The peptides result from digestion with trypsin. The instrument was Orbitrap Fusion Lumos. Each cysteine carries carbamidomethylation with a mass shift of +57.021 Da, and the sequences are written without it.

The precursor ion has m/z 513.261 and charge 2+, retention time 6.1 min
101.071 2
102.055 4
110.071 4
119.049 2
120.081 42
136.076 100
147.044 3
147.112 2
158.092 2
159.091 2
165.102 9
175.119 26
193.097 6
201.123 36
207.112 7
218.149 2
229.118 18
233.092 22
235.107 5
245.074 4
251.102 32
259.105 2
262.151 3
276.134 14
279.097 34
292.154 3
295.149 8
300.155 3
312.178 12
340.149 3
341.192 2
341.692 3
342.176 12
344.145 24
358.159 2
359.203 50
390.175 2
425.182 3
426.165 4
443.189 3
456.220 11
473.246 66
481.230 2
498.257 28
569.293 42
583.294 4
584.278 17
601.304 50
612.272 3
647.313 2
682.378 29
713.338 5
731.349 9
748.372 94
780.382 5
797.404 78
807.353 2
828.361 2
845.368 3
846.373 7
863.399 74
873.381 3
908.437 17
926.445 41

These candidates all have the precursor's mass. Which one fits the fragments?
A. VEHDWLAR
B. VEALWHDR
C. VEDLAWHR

The answer is VEDLAWHR, option C.

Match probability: 0.99
Peaks accounted for: 175.119 = y1; 312.178 = y2; 498.257 = y3; 569.293 = y4; 682.378 = y5; 341.692 = y5++; 797.404 = y6; 926.445 = y7; 229.118 = b2; 344.145 = b3; 158.092 = y1-NH3; 295.149 = y2-NH3; 481.230 = y3-NH3; 780.382 = y6-NH3; 908.437 = y7-H2O; 201.123 = a2; 300.155 = int DLA; 340.149 = int EDL-H2O; 358.159 = int EDL; 102.055 = Imm-E; 110.071 = Imm-H; 159.091 = Imm-W